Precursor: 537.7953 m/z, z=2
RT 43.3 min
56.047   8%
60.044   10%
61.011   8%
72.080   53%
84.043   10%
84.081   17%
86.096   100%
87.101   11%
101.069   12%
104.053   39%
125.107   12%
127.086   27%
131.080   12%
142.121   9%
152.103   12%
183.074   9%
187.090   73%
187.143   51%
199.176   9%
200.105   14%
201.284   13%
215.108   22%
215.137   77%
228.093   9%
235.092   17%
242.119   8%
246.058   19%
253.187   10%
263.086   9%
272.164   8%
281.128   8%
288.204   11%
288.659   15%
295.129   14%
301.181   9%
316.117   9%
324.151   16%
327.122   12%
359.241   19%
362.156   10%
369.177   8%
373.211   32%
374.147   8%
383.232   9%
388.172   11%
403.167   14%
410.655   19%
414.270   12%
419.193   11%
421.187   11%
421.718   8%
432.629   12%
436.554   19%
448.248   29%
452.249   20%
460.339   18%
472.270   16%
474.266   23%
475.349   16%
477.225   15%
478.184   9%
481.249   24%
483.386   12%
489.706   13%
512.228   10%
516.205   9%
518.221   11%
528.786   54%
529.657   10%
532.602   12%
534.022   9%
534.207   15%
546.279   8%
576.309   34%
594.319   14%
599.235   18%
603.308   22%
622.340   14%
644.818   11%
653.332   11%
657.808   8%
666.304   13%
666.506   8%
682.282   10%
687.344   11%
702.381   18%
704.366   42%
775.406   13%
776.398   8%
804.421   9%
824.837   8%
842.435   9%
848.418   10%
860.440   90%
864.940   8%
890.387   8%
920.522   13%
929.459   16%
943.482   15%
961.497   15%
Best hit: LTGTVEDALR (very strong, 99%)
Chemical formula: C45H79N13O17
Error: +4.1 ppm
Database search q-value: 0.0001
From protein: 2-amino-3,7-dideoxy-D-threo-hept-6-ulosonate synthase (fbaB, I3R2L2)
Protein's organism: Haloferax mediterranei
Stretches of unproven order: L9-R10
Ions assigned:
  72.080 imm V
  84.043 imm E-18
  86.096 imm L/I
  187.143 a(2)
  215.137 b(2)
  272.164 b(3)
  288.204 y(2)
  316.117 internal EDA
  359.241 y(3)
  373.211 b(4)
  421.718 y(8)-18^2
  472.270 b(5)
  474.266 y(4)
  481.249 y(9)^2
  528.786 parent-18^2
  603.308 y(5)
  702.381 y(6)
  842.435 y(8)-18
  860.440 y(8)
  943.482 y(9)-18
  961.497 y(9)

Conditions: Taxon: Haloferax mediterranei ATCC 33500. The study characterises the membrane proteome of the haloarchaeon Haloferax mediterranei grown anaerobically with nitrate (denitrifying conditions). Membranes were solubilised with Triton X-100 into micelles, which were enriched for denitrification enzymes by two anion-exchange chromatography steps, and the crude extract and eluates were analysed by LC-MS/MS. Conditions of this sample: strain: R-4 (ATCC 33500); material: membrane fraction (detergent micelles); genotype: wild type; treatment: anaerobic with 50 mM nitrate (denitrifying); time: 6 days anaerobic incubation; medium: 20% salt water with 0.5% yeast extract; extract: Triton X-100 solubilised membrane proteins; method: reversed-phase peptide LC, positive ESI QTOF, Auto MS/MS. Digestion protease: trypsin. Fragmented using CID.